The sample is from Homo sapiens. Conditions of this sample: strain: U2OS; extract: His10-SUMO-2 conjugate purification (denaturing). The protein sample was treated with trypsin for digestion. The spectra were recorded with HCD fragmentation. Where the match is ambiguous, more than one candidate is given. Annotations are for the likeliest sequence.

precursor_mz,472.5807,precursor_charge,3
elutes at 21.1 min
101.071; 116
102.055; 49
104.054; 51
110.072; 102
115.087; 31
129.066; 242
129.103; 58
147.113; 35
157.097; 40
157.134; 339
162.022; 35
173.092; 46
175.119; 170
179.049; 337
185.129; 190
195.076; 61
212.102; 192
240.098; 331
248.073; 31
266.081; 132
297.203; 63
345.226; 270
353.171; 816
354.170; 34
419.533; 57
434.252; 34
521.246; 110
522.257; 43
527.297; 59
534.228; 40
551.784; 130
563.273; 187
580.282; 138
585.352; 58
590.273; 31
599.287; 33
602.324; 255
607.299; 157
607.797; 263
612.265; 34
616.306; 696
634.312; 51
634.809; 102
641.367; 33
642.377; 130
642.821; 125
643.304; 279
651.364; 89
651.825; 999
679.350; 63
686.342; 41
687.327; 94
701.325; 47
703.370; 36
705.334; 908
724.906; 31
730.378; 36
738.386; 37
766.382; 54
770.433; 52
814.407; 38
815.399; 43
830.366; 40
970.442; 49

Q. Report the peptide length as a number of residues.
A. Its length is 12 residues.

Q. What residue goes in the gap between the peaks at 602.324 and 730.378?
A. The spacing of 128.054 matches glutamine (Q), whose residue mass is 128.059.

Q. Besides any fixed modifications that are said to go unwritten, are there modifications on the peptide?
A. No reportable modification.

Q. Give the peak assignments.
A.
  175.119 y1 +R
  345.226 y3 +GL
  602.324 y5 +EQ
  730.378 y6 +Q
  551.784 y9(2+) +RES
  616.306 y10(2+) +E
  651.825 y11(2+) +A
  185.129 b2 +LA
  686.342 b6
  814.407 b7 +Q
  607.299 y10-H2O(2+)
  607.797 y10-NH3(2+)
  642.821 y11-H2O(2+)
  157.134 a2
  101.071 immonium Q
  102.055 immonium E

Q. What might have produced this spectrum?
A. LAERESQEQGLR, 0.99

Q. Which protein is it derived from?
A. Huntingtin-interacting protein 1-related protein (HIP1R, O75146), residues 602 to 613.

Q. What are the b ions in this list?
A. b2, b6 and b7.

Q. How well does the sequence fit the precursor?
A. The error is +2.7 ppm relative to the theoretical m/z of 472.5794.

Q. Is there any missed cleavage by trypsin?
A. 1 altogether: after R4.